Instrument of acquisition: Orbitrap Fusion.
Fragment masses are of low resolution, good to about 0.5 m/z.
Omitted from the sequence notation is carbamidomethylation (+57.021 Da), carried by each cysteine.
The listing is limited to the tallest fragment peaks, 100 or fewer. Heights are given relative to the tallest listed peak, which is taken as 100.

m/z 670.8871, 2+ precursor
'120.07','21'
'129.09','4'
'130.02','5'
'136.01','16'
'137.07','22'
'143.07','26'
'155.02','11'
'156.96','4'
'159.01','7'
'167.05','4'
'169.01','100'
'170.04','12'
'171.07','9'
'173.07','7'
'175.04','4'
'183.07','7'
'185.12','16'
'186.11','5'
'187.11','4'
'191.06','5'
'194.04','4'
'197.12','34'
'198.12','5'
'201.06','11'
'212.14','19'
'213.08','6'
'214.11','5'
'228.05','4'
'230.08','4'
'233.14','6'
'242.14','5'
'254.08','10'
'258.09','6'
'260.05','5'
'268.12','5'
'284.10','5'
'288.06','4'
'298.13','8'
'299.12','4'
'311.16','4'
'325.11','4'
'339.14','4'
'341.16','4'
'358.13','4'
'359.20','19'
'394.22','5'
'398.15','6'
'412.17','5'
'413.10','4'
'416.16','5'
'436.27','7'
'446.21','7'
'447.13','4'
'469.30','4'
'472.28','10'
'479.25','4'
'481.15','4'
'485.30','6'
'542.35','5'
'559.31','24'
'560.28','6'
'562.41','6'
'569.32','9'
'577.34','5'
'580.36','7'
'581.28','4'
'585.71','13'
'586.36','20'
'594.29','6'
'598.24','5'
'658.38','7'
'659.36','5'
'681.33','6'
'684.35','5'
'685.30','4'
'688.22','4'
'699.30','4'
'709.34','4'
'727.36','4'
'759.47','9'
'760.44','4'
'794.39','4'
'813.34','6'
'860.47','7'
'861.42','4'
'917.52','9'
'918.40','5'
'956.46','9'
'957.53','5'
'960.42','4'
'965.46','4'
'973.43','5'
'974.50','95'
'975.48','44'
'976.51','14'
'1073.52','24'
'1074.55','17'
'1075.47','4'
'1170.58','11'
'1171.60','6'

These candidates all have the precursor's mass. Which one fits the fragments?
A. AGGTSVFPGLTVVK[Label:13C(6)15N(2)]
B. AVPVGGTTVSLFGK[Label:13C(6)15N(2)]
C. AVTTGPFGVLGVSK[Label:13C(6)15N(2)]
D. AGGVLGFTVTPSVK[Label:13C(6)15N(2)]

AVPVGGTTVSLFGK[Label:13C(6)15N(2)], listed as B. Count the b and y ions that match: 4 for A, 16 for B, 7 for C and 7 for D.

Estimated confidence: near certain, 99%
Interpreted peaks: 120.07 [imm F], 137.07 [y1-H2O+], 143.07 [a2+], 155.02 [y1+], 171.07 [b2+], 212.14 [y2+], 268.12 [b3+], 339.14 [a4+], 341.16 [y3-H2O+], 359.20 [y3+], 472.28 [y4+], 542.35 [y5-NH3+], 559.31 [y5+], 560.28 [y5+ isotope], 585.71 [y12++], 658.38 [y6+], 759.47 [y7+], 760.44 [y7+ isotope], 860.47 [y8+], 861.42 [y8+ isotope], 917.52 [y9+], 918.40 [y9+ isotope], 956.46 [y10-H2O+], 974.50 [y10+], 975.48 [y10+ isotope], 1073.52 [y11+], 1074.55 [y11+ isotope], 1170.58 [y12+], 1171.60 [y12+ isotope]